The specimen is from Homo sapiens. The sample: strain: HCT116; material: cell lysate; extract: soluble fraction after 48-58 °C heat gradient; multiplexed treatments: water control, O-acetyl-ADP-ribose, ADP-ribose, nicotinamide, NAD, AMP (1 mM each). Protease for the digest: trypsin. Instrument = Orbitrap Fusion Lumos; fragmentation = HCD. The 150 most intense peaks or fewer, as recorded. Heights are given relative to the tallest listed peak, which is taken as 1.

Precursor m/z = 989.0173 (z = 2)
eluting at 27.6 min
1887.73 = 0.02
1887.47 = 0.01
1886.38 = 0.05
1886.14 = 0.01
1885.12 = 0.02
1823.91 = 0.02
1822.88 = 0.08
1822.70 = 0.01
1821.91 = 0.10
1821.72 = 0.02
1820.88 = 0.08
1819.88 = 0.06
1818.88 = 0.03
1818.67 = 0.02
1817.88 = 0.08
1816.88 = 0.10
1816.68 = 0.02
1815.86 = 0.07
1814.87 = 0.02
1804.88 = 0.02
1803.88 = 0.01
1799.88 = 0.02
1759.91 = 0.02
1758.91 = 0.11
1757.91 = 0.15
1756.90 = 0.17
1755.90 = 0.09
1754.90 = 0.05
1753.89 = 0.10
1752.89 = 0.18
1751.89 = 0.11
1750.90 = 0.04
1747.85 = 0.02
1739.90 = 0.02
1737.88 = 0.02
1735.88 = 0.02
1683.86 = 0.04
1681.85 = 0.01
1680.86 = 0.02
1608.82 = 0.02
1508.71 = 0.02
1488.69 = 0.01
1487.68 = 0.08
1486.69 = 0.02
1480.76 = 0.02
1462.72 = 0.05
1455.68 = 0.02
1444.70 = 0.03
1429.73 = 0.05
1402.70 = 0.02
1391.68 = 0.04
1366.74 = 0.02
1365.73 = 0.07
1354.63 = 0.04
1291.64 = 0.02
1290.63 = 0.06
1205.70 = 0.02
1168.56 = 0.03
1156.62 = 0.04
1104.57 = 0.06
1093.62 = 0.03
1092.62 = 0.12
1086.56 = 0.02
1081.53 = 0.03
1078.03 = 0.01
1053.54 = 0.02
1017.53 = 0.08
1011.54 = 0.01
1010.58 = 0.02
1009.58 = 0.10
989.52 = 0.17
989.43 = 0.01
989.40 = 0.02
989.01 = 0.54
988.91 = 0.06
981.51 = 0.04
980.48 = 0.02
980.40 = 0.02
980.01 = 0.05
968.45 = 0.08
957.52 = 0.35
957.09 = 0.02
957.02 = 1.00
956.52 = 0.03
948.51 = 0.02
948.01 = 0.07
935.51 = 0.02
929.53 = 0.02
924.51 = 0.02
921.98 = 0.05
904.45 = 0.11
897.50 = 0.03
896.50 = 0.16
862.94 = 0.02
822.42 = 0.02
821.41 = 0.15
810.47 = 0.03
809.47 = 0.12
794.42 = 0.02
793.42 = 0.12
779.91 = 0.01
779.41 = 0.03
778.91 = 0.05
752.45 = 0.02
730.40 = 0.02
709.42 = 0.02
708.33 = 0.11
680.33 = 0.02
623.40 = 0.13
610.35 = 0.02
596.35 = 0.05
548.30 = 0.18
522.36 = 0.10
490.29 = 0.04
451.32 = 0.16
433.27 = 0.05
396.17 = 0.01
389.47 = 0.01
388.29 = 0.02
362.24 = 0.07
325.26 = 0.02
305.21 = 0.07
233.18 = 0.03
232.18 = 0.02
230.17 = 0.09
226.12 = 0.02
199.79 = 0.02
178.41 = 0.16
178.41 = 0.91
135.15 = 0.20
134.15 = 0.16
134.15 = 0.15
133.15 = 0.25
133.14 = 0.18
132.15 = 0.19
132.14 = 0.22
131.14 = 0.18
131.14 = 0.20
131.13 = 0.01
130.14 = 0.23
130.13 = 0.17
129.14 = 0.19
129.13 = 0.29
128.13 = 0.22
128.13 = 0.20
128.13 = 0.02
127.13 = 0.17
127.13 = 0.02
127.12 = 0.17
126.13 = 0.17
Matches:
- (+304.21)-GADC(+57.02)IM(+15.99)LSGETAK(+304.21) (confidence 99%)
Mods: a TMTpro tag on the N-terminus, carbamidomethylation on C4, oxidation on M6 and a TMTpro tag on K13
Molecular formula: C70[13C]14H143N17[15N]4O28S2
Calculated mass: 1976.0204 Da
Intensity explained: 67%
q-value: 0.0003
Specificity: one end was not made by the enzyme
Fragment ions:
m/z 957.02: p-64(2+)
m/z 989.01: p(2+)
m/z 957.52: p-64(2+) iso1
m/z 129.13: reporter ion
m/z 133.15: reporter ion
m/z 130.14: reporter ion
m/z 128.13: reporter ion
m/z 132.14: reporter ion
m/z 128.13: reporter ion
m/z 131.14: reporter ion
m/z 135.15: reporter ion
m/z 132.15: reporter ion
m/z 129.14: reporter ion
m/z 131.14: reporter ion
m/z 548.30: b3
m/z 133.14: reporter ion
m/z 989.52: p(2+) iso1
m/z 127.13: reporter ion
m/z 130.13: reporter ion
m/z 127.12: reporter ion
m/z 126.13: reporter ion
m/z 134.15: reporter ion
m/z 896.50: y6
m/z 451.32: y1
m/z 134.15: reporter ion
m/z 821.41: b5
m/z 623.40: y3
m/z 809.47: y5
m/z 793.42: a5
m/z 1092.62: y8-64
m/z 904.45: b6-64
m/z 708.33: b4
m/z 1009.58: y7
m/z 522.36: y2
m/z 968.45: b6
m/z 1017.53: b7-64
m/z 305.21: cleaved tag
m/z 1365.73: y10-64
m/z 362.24: b1
m/z 1290.63: b10-64
m/z 1104.57: b8-64
m/z 980.01: p-18(2+)
m/z 1462.72: b12-64
m/z 433.27: b2
m/z 1429.73: y10
m/z 1354.63: b10
m/z 1391.68: b11-64
m/z 1156.62: y8
m/z 1081.53: b7
m/z 1168.56: b8
m/z 1093.62: y8-64 iso1
m/z 810.47: y5 iso1
m/z 897.50: y6 iso1
m/z 1480.76: y11-64
m/z 752.45: y4
m/z 1291.64: b10-64 iso1
m/z 1455.68: b11
m/z 1205.70: y9-64
m/z 1010.58: y7 iso1
m/z 127.13: reporter ion
m/z 680.33: a4
m/z 1508.71: b12-18
m/z 794.42: a5 iso1
m/z 1053.54: a7
m/z 1366.74: y10-64 iso1
m/z 128.13: reporter ion
m/z 822.42: b5 iso1
m/z 131.13: reporter ion